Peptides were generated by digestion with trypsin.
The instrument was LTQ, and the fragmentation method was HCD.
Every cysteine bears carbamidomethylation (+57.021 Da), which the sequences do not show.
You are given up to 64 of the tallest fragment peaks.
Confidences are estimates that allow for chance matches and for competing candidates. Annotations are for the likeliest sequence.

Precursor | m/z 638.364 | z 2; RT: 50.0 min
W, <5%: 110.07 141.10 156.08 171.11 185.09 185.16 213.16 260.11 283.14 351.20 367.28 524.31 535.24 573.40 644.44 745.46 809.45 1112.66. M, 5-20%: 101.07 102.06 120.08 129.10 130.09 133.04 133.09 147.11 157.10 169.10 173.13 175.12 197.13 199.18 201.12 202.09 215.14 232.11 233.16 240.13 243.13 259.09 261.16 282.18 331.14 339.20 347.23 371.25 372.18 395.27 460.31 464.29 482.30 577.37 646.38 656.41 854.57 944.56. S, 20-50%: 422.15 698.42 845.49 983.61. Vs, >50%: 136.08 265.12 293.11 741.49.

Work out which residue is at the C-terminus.
Lysine, i.e. K.

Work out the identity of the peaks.
147.11,y1 +K
347.23,y3 +SI
460.31,y4 +L
573.40,y5 +I
644.44,y6 +A
741.49,y7 +P
371.25,y7++
854.57,y8 +L
983.61,y9 +E
1112.66,y10 +E
293.11,b2 +YE
422.15,b3 +E
535.24,b4 +L
129.10,y1-H2O
130.09,y1-NH3
265.12,a2
141.10,internal PA-CO
169.10,internal PA
173.13,internal LS-CO
201.12,internal LS
215.14,internal EL-CO
243.13,internal EL
259.09,internal EE
282.18,internal LPA
372.18,internal EEL
395.27,internal LPAI
482.30,internal PAILS
102.06,immonium E
136.08,immonium Y

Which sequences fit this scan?
YEELPAILSIK
Certainty: secure
Alternatives: none found

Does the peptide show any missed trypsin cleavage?
None.

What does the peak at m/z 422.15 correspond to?
Peak at m/z 422.15, assigned b3: the first 3 residues (YEE), charge 1+.